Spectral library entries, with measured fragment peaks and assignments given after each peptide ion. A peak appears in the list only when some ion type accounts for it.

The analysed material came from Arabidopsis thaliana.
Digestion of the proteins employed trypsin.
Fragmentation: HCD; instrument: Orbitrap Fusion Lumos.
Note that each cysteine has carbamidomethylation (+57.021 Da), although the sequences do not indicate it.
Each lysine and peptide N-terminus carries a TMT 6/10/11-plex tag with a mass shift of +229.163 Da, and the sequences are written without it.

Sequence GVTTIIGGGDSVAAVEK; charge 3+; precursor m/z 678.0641
171.1126 5 int. IG
203.0661 6 int. DS
230.1702 15 whole tag
287.0988 19 int. GGGD
376.2764 44 y1
487.3087 14 b3
505.3192 88 y2
570.3462 8 b4-H2O
588.3563 28 b4
604.3876 62 y3
673.4468 9 a5
675.4249 58 y4
683.4305 7 b5-H2O
701.4410 100 b5
746.4622 80 y5
814.5253 89 b6
845.5320 10 y6
871.5469 29 b7
928.5647 15 b8
932.5654 5 y7
985.5884 8 b9
1100.6155 14 b10
1169.6379 39 b11-H2O
1187.6472 17 b11
P(correct): 99%

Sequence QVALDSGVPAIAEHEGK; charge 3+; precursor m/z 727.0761
110.0714 20 imm. H
169.0973 23 int. PA
230.1706 58 whole tag
282.1820 16 int. PAI
350.2041 36 y4^2
353.2193 10 int. PAIA
358.2299 12 b1
376.2769 73 y1
433.2986 57 y2
450.2434 7 y6^2
457.2984 19 b2
506.7859 7 y7^2
528.3355 23 b3
562.3416 43 y3
590.8319 45 y9^2
641.4212 18 b4
699.4008 48 y4
756.4474 31 b5
810.4362 9 y5-H2O
828.4441 29 y5
843.4766 17 b6
882.4919 9 b7-H2O
899.4835 48 y6
900.4996 100 b7
971.5737 20 a8
995.5480 9 y7-NH3
999.5699 98 b8
1012.5660 13 y7
1083.6017 7 y8
1167.6610 15 b10
1180.6545 41 y9
P(correct): 99%

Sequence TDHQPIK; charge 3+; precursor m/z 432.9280
110.0714 32 imm. H
230.1704 24 whole tag
283.1503 2 b3-H2O^2
292.1559 11 b3^2
293.7102 4 y3^2
303.2233 2 a1
331.2183 7 b1
347.1805 2 b4-H2O^2
356.1853 9 b4^2
376.2762 51 y1
427.2524 4 p-NH3^3
428.2346 2 b2-H2O
446.2452 100 b2
489.3603 25 y2
555.3090 19 a3
565.2936 3 b3-H2O
583.3041 36 b3
586.4128 47 y3
683.3678 2 a4
697.4446 6 y4-NH3
711.3624 4 b4
P(correct): 99%

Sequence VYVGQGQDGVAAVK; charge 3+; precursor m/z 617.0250
136.0757 95 imm. Y
230.1703 76 whole tag
301.2437 13 a1
329.2390 29 b1
376.2762 100 y1
475.3448 72 y2
492.3023 42 b2
546.3817 84 y3
563.3740 11 a3
591.3707 89 b3
648.3925 38 b4
716.4868 20 y5
773.5098 19 y6
776.4532 53 b5
833.4707 26 b6
888.5345 26 y7
1133.5750 36 b9
P(correct): 99%

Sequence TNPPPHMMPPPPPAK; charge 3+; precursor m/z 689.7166
110.0712 4 imm. H
167.1179 6 int. PP-CO
195.1127 17 int. PP
230.1703 32 whole tag
272.6864 9 y3^2
321.2131 54 y4^2
326.1540 4 int. MPP
369.7399 47 y5^2
376.2759 15 y1
418.2662 36 y6^2
437.2433 100 b6^2
445.2619 49 b2
447.3133 9 y2
458.2822 5 y7-NH3^2
466.7927 22 y7^2
502.7639 34 b7^2
542.3154 11 b3
544.3663 44 y3
560.2681 4 int. PPPHM
568.2844 10 b8^2
616.8119 5 b9^2
641.4194 71 y4
738.4726 75 y5
835.5258 37 y6
845.4838 5 a6
873.4805 20 b6
932.5771 11 y7
976.5270 11 a7
1004.5200 23 b7
1107.5667 9 a8
1135.5601 15 b8
P(correct): 99%